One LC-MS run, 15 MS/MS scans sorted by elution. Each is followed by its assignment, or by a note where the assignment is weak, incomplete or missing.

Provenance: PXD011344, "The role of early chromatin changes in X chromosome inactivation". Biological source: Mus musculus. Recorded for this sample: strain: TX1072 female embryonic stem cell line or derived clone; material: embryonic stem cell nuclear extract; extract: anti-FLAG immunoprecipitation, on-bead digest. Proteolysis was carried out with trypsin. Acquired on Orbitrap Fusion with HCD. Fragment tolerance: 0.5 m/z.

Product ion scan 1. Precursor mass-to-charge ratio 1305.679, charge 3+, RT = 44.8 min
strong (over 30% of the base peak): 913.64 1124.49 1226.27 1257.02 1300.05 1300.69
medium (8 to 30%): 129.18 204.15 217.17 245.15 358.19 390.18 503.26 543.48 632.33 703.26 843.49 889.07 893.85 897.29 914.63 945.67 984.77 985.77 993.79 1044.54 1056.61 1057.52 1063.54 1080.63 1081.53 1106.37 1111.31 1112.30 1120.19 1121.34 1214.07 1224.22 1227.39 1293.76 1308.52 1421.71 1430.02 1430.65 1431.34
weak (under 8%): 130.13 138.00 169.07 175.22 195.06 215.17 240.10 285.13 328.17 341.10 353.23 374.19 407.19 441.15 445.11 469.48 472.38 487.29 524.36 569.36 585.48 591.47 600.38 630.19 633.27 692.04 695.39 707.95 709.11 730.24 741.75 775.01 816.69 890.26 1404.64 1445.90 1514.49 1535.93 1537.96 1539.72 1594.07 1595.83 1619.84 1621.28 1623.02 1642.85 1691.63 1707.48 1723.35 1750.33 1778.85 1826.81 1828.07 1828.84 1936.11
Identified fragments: 390.18: y3 | 503.26: y4 | 632.33: y5 | 703.26: y6 | 1124.49: y20^2 | 1430.02: y26^2 | 245.15: b2 | 358.19: b3 | 600.38: b5 | 843.49: b7 | 1056.61: b9 | 945.67: b26^3 | 1214.07: b33^3 | 1257.02: b34^3 | 129.18: y1-H2O | 217.17: a2 | 1063.54: y9-H2O or y29^3 | 1293.76: b24-H2O^2 or y11-H2O | 1421.71: y26-NH3^2 or y26-H2O^2 | 1300.05: precursor-H2O^3 | 633.27: y5 isotope | 1057.52: b9 isotope
Candidates:
* LMLLEKDVNPGAKEETPGQ(+0.98)RPVVTETHQLAELNEK | 0.30
* LMLLEKDVN(+0.98)PGAKEETPGQRPVVTETHQLAELNEK | 0.25
* LMLLEKDVNPGAKEETPGQRPVVTETHQLAELNEK via the M+1 peak | 0.15
* LMLLEKDVNPGAKEETPGQRPVVTETHQ(+0.98)LAELNEK | 0.10
Organism: Mus musculus

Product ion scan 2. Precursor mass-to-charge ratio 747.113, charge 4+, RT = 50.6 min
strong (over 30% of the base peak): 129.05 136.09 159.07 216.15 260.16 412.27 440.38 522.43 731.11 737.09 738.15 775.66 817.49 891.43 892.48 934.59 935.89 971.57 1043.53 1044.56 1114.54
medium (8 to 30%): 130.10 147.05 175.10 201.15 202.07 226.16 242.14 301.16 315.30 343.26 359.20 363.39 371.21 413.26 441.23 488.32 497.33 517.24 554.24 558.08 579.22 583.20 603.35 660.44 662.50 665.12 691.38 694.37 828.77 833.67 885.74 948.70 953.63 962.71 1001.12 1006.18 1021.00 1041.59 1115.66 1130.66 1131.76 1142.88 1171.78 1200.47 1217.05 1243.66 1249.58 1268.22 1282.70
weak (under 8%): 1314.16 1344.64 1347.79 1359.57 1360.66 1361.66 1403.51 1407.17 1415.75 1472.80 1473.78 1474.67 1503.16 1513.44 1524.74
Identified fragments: 147.05: y1 | 260.16: y2 | 488.32: y4 | 603.35: y5 | 817.49: y7 | 1043.53: y9 | 1114.54: y10 | 558.08: y10^2 | 1243.66: y11 | 1344.64: y12 | 1472.80: y13 | 737.09: y13^2 | 1130.66: y20^2 | 891.43: y23^3 | 315.30: b3 | 412.27: b4 | 1142.88: b20^2 | 1249.58: b22^2 | 833.67: b22^3 | 129.05: y1-H2O | 242.14: y2-H2O | 522.43: y9^2 or b5-H2O | 159.07: immonium W | 1044.56: y9 isotope | 1115.66: y10 isotope | 1473.78: y13 isotope
Candidates:
* VSKPKWPPEDDVC(+31.99)KTEAPEDVDLDLK | 0.75
* VSKPKW(+31.99)PPEDDVCKTEAPEDVDLDLK | 0.05
Same sequence; the site is what is uncertain.
Organism: Mus musculus

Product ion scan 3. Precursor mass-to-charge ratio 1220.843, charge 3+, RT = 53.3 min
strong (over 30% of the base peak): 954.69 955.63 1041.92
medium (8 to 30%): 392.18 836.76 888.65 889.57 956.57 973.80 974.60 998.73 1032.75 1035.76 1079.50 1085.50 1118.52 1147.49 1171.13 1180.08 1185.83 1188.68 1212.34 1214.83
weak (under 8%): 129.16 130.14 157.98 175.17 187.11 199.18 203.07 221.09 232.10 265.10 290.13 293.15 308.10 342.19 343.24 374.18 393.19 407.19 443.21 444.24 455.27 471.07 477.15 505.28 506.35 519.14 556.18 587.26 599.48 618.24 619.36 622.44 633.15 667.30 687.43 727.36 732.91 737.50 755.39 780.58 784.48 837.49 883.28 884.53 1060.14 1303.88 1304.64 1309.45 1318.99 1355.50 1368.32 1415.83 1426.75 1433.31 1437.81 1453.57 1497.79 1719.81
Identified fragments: 221.09: y2 | 308.10: y3 | 407.19: y4 | 667.30: y6 | 1085.50: y18^2 | 293.15: b2 | 392.18: b3 | 505.28: b4 | 618.24: b5 | 755.39: b6 | 884.53: b7 | 587.26: b10^2 | 1188.68: b20^2 | 1303.88: b22^2 | 1368.32: b23^2 | 998.73: b25^3 | 1041.92: b26^3 | 1118.52: b28^3 | 1147.49: b29^3 | 1185.83: b30^3 | 203.07: y2-H2O | 290.13: y3-H2O | 374.18: b3-H2O | 265.10: a2 | 1079.50: b27-H2O^3 or b27-NH3^3 | 1214.83: precursor-H2O^3 | 393.19: b3 isotope | 506.35: b4 isotope | 619.36: b5 isotope
Candidates:
* EYVLLHESSDTSELDRKEDEDDEEEEMVSDS via the M+1 peak | 0.55
* EYVLLHESSDTSELDR(+0.98)KEDEDDEEEEMVSDS | 0.15
Either deamidation, or the instrument picked a heavier isotope.

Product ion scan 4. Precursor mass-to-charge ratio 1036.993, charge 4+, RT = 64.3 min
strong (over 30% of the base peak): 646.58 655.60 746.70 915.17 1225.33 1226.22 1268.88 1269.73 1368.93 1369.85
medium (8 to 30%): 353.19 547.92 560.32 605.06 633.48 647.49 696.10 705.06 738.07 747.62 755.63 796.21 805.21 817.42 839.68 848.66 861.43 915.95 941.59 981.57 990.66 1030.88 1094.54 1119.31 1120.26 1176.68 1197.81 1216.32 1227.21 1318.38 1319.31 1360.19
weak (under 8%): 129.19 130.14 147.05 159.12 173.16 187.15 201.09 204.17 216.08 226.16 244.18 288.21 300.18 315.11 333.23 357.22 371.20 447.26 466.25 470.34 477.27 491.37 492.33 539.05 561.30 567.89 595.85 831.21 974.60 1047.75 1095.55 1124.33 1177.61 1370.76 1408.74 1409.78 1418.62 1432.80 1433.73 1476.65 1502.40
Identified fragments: 147.05: y1 | 204.17: y2 | 333.23: y3 | 447.26: y4 | 560.32: y5 | 861.43: y7 | 974.60: y8 | 1476.65: y13 | 990.66: y19^2 | 1119.31: y22^2 | 746.70: y22^3 | 1225.33: y24^2 | 817.42: y24^3 | 1268.88: y25^2 | 1318.38: y26^2 | 1368.93: y27^2 | 216.08: b2 | 353.19: b3 | 466.25: b4 | 981.57: b9 | 491.37: b9^2 | 1094.54: b10 | 547.92: b10^2 | 605.06: b11^2 | 655.60: b12^2 | 1408.74: b13 | 705.06: b13^2 | 755.63: b14^2 | 805.21: b15^2 | 848.66: b16^2 | 129.19: y1-H2O | 187.15: y2-NH3 | 315.11: y3-H2O | 1216.32: y24-H2O^2 | 1176.68: y10 or y23^2 | 159.12: immonium W | 561.30: y5 isotope | 1095.55: b10 isotope
Candidates:
* TNHIGHTGYLNTVTVSPDGSLCASGGKDGQAMLWDLNEGK via the M+1 peak | 0.80

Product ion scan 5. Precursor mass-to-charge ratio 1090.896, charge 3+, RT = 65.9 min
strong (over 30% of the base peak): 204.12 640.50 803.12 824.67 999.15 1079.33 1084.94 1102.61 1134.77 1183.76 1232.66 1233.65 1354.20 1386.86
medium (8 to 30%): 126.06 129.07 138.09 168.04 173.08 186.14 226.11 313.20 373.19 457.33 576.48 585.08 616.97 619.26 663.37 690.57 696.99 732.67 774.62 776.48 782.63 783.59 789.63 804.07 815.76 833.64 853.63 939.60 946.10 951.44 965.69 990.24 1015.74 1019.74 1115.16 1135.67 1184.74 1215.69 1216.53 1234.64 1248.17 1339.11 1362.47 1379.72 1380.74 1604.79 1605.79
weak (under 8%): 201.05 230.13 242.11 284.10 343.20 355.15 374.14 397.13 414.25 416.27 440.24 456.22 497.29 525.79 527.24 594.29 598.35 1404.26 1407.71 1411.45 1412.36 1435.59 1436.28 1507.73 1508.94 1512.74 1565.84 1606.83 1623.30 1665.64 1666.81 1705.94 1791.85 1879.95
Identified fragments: 663.37: y6 | 776.48: y7 | 1232.66: y11 | 616.97: y11^2 | 1379.72: y12 | 1507.73: y13 | 1604.79: y14 | 803.12: y14^2 | 1705.94: y15 | 853.63: y15^2 | 939.60: y17^2 | 457.33: b5 | 594.29: b6 | 951.44: b9 | 525.79: b10^2 | 640.50: b12^2 | 696.99: b13^2 | 732.67: b14^2 | 1665.64: b16 | 833.64: b16^2 | 946.10: b18^2 | 1019.74: b19^2 | 129.07: y1-H2O | 1215.69: y11-NH3 | 440.24: b5-NH3 | 824.67: b16-H2O^2 | 576.48: y5 or b11^2 | 690.57: y12^2 or b7-H2O | 1084.94: precursor-H2O^3 | 1216.53: y11-NH3 isotope | 1233.65: y11 isotope | 1605.79: y14 isotope | 1666.81: b16 isotope
Candidates:
* GTLKGHNGWVTQIATTPQFPDMILSASRDK via the M+1 peak | 0.75
* GTLKGHNGWVTQ(+0.98)IATTPQFPDMILSASRDK | 0.05
* GTLKGHN(+0.98)GWVTQIATTPQFPDMILSASRDK | 0.05
Organism: Mus musculus

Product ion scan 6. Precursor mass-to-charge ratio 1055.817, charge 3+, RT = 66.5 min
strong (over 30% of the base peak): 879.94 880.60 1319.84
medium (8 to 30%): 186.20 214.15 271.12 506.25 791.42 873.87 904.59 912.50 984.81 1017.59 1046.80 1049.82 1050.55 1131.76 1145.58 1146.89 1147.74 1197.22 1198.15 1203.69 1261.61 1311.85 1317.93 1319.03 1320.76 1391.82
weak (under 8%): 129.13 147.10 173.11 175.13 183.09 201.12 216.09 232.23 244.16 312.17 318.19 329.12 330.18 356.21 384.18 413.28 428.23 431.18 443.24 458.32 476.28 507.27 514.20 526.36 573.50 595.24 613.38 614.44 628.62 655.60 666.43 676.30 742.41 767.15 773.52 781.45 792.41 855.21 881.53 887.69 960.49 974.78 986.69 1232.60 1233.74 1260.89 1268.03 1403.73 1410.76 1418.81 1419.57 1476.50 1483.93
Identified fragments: 175.13: y1 | 232.23: y2 | 173.11: y3^2 | 458.32: y4 | 773.52: y7 | 1017.59: y9 | 1145.58: y10 | 1403.73: y12 | 767.15: y13^2 | 960.49: y16^2 | 1261.61: y21^2 | 1317.93: y22^2 | 1391.82: y23^2 | 984.81: y25^3 | 214.15: b2 | 271.12: b3 | 384.18: b4 | 1197.22: b20^2 | 1232.60: b21^2 | 514.20: b5-NH3 | 186.20: a2 | 1131.76: b10 or y19-NH3^2 | 1049.82: precursor-H2O^3
Candidates:
* NVGIFLKN(+0.98)EDDEEEEEEKDEAEDLLGR | 0.90
Modifications: deamidation on N8; Elemental formula: C132H205N33O57; Intensity explained: 26%; Bond coverage: 16 of 26

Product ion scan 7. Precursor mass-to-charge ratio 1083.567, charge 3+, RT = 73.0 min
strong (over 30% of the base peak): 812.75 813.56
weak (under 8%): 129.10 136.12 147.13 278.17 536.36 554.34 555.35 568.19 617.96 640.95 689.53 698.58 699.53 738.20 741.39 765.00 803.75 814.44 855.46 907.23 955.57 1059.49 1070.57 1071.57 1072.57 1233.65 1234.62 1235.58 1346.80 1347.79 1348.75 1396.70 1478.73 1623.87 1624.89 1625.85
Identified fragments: 147.13: y1 | 738.20: y14^2 | 907.23: y18^2 | 1233.65: b12 | 1234.62: b12 isotope
Candidates:
* YSVHSIDTAATSTTPPGSPPPPPPLPEPPVLK via the M+1 peak | 0.90
Modifications: none; Elemental formula: C149H231N35O46; Intensity explained: 5%; Bond coverage: 4 of 31; Organism: Mus musculus

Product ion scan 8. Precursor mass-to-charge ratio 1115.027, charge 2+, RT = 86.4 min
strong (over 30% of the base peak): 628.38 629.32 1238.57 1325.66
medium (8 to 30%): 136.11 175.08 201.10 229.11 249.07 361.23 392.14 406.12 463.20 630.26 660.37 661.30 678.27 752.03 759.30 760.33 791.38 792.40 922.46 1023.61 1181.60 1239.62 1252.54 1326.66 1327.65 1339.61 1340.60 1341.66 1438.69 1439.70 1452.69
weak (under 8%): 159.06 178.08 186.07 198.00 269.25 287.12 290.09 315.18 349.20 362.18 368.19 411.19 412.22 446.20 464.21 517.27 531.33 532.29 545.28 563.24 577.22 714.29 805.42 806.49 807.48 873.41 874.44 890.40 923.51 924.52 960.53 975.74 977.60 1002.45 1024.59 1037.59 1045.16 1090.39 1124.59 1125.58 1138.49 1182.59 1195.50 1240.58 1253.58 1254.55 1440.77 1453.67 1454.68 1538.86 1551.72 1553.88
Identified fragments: 175.08: y1 | 290.09: y2 | 361.23: y3 | 531.33: y5 | 628.38: y6 | 922.46: y8 | 1023.61: y9 | 1124.59: y10 | 1181.60: y11 | 1238.57: y12 | 1325.66: y13 | 229.11: b2 | 392.14: b3 | 463.20: b4 | 577.22: b5 | 446.20: b4-NH3 | 201.10: a2 | 791.38: b7 or y7 | 1438.69: y14 or b14 | 136.11: immonium Y | 362.18: y3 isotope | 629.32: y6 isotope | 923.51: y8 isotope | 1024.59: y9 isotope | 1125.58: y10 isotope | 1182.59: y11 isotope | 1239.62: y12 isotope | 1326.66: y13 isotope
Candidates:
* DLYANN(+0.98)VLSGGTTMYPGIADR | 0.80
* DLYAN(+0.98)NVLSGGTTMYPGIADR | 0.05
Same sequence; the site is what is uncertain.

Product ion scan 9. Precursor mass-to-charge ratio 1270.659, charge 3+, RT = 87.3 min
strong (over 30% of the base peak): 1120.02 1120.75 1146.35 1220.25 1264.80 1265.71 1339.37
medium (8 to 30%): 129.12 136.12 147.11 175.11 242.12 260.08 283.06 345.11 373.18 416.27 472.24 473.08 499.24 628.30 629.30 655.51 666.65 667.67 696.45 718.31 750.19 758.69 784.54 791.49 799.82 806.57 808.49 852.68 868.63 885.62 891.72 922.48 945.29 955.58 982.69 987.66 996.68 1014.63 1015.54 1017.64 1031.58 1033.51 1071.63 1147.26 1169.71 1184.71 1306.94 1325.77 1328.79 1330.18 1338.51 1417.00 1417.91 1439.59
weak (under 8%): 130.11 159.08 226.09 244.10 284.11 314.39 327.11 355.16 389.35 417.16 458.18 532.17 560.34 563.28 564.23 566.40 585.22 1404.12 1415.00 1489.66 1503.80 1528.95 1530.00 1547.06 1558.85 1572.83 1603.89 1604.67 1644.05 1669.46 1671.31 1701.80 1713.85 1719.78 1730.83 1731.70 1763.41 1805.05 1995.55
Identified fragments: -
Candidates: unknown

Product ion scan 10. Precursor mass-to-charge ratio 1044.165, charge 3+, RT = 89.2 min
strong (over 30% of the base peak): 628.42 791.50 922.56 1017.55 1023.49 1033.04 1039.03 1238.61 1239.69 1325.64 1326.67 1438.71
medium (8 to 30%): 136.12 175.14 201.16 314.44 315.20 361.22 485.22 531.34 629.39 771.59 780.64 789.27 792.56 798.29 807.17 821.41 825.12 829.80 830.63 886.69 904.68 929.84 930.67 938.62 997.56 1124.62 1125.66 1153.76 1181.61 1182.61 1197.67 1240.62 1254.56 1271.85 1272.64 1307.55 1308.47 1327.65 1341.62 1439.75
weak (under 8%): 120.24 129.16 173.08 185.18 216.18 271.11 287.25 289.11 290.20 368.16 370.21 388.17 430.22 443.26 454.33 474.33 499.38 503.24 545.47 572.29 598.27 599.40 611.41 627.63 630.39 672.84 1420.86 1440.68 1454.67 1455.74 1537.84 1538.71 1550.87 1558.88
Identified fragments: -
Candidates: unknown

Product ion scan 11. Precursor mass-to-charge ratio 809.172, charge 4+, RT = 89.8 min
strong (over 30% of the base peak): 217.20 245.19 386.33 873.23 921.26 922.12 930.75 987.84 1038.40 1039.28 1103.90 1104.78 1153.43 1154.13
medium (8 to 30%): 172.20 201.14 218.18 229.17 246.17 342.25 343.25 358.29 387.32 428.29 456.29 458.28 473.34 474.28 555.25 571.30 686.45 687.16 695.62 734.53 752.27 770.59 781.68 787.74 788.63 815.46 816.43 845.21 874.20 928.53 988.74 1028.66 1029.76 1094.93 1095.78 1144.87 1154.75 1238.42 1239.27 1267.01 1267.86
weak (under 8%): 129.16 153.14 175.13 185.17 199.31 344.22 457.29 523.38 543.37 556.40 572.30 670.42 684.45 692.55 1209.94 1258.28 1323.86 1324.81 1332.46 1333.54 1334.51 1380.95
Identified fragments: 218.18: y2 | 386.33: y4 | 523.38: y5 | 695.62: y12^2 | 752.27: y13^2 | 787.74: y14^2 | 873.23: y16^2 | 930.75: y17^2 | 987.84: y18^2 | 1038.40: y19^2 | 692.55: y19^3 | 1103.90: y20^2 | 1153.43: y21^2 | 1209.94: y22^2 | 1238.42: y23^2 | 1267.01: y24^2 | 1332.46: y25^2 | 1380.95: y26^2 | 921.26: y26^3 | 245.19: b2 | 358.29: b3 | 473.34: b4 | 815.46: b8 | 928.53: b9 | 129.16: y1-H2O | 201.14: y2-NH3 | 217.20: a2 | 387.32: y4 isotope | 474.28: b4 isotope | 816.43: b8 isotope
Candidates:
* MLLDPMGGIVMTNDGNAILREIQVQHPAAK via the M+1 peak | 0.45
* MLLDPMGGIVMTNDGNAILREIQVQ(+0.98)HPAAK | 0.15
* MLLDPMGGIVMTNDGNAILREIQ(+0.98)VQHPAAK | 0.10
* MLLDPMGGIVMTNDGN(+0.98)AILREIQVQHPAAK | 0.10
Organism: Mus musculus

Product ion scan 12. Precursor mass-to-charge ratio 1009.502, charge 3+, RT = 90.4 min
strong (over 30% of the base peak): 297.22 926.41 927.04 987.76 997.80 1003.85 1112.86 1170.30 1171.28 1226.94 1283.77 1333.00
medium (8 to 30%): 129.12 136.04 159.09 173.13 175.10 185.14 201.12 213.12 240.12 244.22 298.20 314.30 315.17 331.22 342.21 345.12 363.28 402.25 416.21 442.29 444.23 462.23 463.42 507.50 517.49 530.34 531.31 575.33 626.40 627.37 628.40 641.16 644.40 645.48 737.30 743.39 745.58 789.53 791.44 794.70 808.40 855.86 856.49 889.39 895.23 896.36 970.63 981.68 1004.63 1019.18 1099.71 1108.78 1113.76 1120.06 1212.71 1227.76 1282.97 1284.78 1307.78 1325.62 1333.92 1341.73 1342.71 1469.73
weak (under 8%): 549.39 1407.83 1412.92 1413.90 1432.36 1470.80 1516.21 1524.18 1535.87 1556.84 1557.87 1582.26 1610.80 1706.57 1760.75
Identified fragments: 175.10: y1 | 442.29: y4 | 626.40: y6 | 789.53: y7 | 926.41: y8 | 507.50: y9^2 | 1112.86: y18^2 | 1170.30: y19^2 | 1226.94: y20^2 | 1282.97: y21^2 | 1333.00: y22^2 | 363.28: b3 | 462.23: b4 | 575.33: b5 | 1407.83: b12 | 1535.87: b13 | 1341.73: b22^2 | 444.23: b4-H2O | 345.12: y3 or b3-H2O | 1003.85: precursor-H2O^3 | 136.04: immonium Y | 159.09: immonium W
Candidates:
* NC(+31.99)IVLIDSTPYRQWYESHYALPLGR | 0.55

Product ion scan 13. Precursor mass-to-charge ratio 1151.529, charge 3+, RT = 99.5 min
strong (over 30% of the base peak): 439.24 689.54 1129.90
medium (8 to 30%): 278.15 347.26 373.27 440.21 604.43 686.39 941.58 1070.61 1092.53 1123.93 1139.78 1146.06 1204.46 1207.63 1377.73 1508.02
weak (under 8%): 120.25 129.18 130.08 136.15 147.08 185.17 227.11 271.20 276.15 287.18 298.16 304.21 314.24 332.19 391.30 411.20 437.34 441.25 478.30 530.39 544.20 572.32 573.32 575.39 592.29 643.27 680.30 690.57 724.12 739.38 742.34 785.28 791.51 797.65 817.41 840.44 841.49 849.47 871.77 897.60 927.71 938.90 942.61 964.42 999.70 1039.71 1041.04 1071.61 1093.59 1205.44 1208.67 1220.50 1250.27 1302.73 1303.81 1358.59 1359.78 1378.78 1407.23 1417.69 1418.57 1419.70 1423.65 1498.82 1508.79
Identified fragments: 147.08: y1 | 278.15: y2 | 391.30: y3 | 478.30: y4 | 592.29: y5 | 739.38: y6 | 840.44: y7 | 941.58: y8 | 1070.61: y9 | 1207.63: y10 | 604.43: y10^2 | 1377.73: y12 | 689.54: y12^2 | 304.21: b2 | 817.41: b7 | 964.42: b8 | 1092.53: b9 | 1423.65: b12 | 927.71: b16^2 | 129.18: y1-H2O | 373.27: y3-H2O | 1302.73: y11-H2O | 1359.78: y12-H2O | 287.18: b2-NH3 | 686.39: b6-H2O | 276.15: a2 | 841.49: y7 isotope | 942.61: y8 isotope | 1071.61: y9 isotope | 1093.59: b9 isotope | 1208.67: y10 isotope | 1303.81: y11-H2O isotope | 1378.78: y12 isotope
Candidates:
* FRCPEALFQPSFLGMESC(+31.99)GIHETTFNSIMK | 0.65
* FRCPEALFQPSFLGM(+31.99)ESCGIHETTFNSIMK | 0.15
Same sequence; the site is what is uncertain.

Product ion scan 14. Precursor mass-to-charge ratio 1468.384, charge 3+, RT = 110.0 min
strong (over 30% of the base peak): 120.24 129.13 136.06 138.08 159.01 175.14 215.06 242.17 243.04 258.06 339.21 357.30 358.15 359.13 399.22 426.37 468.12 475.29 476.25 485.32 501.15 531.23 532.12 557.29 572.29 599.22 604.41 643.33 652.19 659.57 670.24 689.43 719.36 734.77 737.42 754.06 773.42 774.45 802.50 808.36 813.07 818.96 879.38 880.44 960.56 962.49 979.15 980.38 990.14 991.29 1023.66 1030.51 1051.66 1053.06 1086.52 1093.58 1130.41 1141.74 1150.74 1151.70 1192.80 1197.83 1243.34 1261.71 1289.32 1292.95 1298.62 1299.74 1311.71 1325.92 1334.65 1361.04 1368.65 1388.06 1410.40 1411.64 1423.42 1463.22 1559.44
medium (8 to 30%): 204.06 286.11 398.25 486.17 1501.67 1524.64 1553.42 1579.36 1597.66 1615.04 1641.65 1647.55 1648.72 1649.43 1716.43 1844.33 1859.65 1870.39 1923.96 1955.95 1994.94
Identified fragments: 175.14: y1 | 604.41: y5 | 719.36: y6 | 960.56: y8 | 1261.71: y10 | 1289.32: y22^2 | 1410.40: y24^2 | 1524.64: y26^2 | 1292.95: y34^3 | 243.04: b2 | 358.15: b3 | 599.22: b6 | 670.24: b7 | 1130.41: b11 | 1501.67: y12-NH3 | 215.06: a2 | 136.06: immonium Y | 159.01: immonium W | 359.13: b3 isotope
Candidates:
* IEDLGAAMEEALILDNKYTEHSTVGLAQQ(+0.98)WDQLDQLGMR | 0.40
* IEDLGAAMEEALILDNKYTEHSTVGLAQQWDQLDQLGMR via the M+1 peak | 0.30
* IEDLGAAMEEALILDNKYTEHSTVGLAQ(+0.98)QWDQLDQLGMR | 0.20
Organism: Mus musculus

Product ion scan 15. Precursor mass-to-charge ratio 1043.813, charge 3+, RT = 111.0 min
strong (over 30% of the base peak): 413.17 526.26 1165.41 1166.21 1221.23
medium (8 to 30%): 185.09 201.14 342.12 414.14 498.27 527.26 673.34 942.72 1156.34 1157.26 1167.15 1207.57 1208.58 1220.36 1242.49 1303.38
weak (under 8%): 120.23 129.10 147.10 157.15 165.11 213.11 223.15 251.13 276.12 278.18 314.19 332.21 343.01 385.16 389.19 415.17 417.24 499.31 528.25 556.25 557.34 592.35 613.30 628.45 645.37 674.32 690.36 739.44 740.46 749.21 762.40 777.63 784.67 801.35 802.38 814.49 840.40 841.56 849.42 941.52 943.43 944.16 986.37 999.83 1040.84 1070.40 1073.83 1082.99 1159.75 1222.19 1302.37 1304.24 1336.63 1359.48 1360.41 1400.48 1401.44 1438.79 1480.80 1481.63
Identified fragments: -
Candidates: unassigned